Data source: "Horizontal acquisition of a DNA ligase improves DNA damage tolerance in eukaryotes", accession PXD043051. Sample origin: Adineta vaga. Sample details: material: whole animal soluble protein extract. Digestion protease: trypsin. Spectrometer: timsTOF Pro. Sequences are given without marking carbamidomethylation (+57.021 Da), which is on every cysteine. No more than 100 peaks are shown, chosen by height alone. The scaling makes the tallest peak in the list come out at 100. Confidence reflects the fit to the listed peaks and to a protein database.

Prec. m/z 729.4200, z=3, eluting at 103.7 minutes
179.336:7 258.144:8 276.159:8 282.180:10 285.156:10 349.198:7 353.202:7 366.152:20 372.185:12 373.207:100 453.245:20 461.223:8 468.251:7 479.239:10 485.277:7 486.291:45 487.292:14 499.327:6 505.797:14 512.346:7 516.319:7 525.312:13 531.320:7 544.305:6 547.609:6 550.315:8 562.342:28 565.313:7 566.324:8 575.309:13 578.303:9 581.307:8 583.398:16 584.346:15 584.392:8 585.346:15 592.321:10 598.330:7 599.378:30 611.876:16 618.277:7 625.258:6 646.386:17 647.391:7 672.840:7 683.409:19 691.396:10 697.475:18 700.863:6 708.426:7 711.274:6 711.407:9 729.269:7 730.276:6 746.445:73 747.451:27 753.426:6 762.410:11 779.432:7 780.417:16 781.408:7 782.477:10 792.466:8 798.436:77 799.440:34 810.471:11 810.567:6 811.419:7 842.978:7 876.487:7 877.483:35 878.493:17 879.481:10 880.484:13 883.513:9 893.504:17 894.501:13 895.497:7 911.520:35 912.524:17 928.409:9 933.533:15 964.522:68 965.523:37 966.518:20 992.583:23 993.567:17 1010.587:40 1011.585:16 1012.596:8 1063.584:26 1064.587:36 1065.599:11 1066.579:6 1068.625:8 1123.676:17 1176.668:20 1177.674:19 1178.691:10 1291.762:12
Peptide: LSIGNVVDLVLVSMFLLPEK (secure, 99%)
Modifications: none | Chemical formula: C102H172N22O28S | Calculated monoisotopic mass: 2185.2432 Da | Precursor mass error: -2.3 ppm | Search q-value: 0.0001 | Order taken from the database: L1-S2, I3-N5, E19-K20
Marked peaks: 276.159 = y2 | 373.207 = y3 | 486.291 = y4 | 599.378 = y5 | 746.445 = y6 | 877.483 = y7 | 964.522 = y8 | 1063.584 = y9 | 1176.668 = y10 | 993.567 = y18 2+ | 485.277 = b5 | 584.346 = b6 | 683.409 = b7 | 798.436 = b8 | 911.520 = b9 | 1010.587 = b10 | 1123.676 = b11 | 258.144 = y2-H2O | 842.978 = y15-NH3 2+ | 468.251 = b5-NH3 | 566.324 = b6-H2O | 780.417 = b8-H2O | 781.408 = b8-NH3 | 893.504 = b9-H2O | 992.583 = b10-H2O | 1291.762 = b13-H2O | 285.156 = int. IGN | 366.152 = int. SMF | 372.185 = int. SIGN | 487.292 = y4 13C | 747.451 = y6 13C | 799.440 = b8 13C | 878.493 = y7 13C | 894.501 = b9-H2O 13C | 895.497 = b9-H2O 13C2 | 912.524 = b9 13C | 965.523 = y8 13C | 966.518 = y8 13C2 | 1011.585 = b10 13C | 1012.596 = b10 13C2 | 1177.674 = y10 13C